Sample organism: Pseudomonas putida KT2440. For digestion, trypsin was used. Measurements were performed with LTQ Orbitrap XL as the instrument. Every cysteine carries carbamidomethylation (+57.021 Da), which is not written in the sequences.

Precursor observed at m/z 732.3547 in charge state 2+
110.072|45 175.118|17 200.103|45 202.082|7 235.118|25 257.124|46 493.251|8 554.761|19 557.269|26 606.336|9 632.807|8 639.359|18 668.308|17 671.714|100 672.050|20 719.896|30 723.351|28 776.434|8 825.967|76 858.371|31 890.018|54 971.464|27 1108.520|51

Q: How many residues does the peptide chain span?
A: A total of 13 residues.

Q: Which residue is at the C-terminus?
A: Lysine (K).

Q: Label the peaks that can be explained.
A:
y5: 557.27
y7: 858.37
y8: 971.46
y9: 1108.52
y9^2+: 554.76
y11^2+: 632.81
b2: 200.10
b3: 257.12
b5: 493.25
b6: 606.34
precursor-H2O^2+: 723.35
imm(H): 110.07

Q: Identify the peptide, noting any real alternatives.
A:
1. AQGVHLWDSEGHK | 99%

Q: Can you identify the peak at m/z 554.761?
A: What appears at m/z 554.761 is y9^2+, namely the last 9 residues (HLWDSEGHK), charge 2+.

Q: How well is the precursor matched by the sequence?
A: The calculated m/z comes out at 732.3549, for an error of -0.3 ppm.

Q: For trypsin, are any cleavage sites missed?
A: No missed cleavages.

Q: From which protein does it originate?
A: Polyamine:pyruvate transaminase (spuC-II, Q88CJ8), residues 40 to 52.